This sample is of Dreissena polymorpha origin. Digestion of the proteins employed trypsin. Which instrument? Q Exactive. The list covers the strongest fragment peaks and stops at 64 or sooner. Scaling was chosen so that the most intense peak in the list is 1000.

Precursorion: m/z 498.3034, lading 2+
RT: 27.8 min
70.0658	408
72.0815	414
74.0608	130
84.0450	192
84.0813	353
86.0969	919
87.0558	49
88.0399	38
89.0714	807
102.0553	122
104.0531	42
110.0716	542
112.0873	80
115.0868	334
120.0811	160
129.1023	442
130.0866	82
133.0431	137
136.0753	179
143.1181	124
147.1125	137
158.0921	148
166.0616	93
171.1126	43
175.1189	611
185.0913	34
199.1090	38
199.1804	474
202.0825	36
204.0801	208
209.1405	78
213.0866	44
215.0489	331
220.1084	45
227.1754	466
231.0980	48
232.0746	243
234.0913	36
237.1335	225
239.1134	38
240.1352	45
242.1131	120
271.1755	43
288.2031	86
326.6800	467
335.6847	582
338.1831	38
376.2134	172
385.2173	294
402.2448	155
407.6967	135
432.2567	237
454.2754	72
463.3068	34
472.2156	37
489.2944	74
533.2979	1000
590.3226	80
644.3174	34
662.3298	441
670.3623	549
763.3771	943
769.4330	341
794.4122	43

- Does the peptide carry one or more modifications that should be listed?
  None.

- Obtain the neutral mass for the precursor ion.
  Applying (m/z − 1.00728) × 2 yields 994.592 Da.

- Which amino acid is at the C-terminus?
  R (arginine).

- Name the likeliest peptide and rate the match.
  LLVHTGVTR - 99%

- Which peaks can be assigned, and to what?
  72.0815 = immonium V; 74.0608 = immonium T; 86.0969 = immonium L/I; 110.0716 = immonium H; 112.0873 = immonium R-NH3; 158.0921 = y1-NH3; 175.1189 = y1; 199.1804 = a2; 209.1405 = int. VH-CO; 227.1754 = b2; 237.1335 = int. VH; 239.1134 = int. HT; 326.6800 = y6-H2O++; 335.6847 = y6++; 338.1831 = int. VHT; 376.2134 = y7-H2O++; 385.2173 = y7++; 402.2448 = b8-H2O++; 432.2567 = y4; 463.3068 = b4; 489.2944 = parent-H2O++; 670.3623 = y6; 769.4330 = y7

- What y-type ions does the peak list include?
  y1, y4, y6 and y7.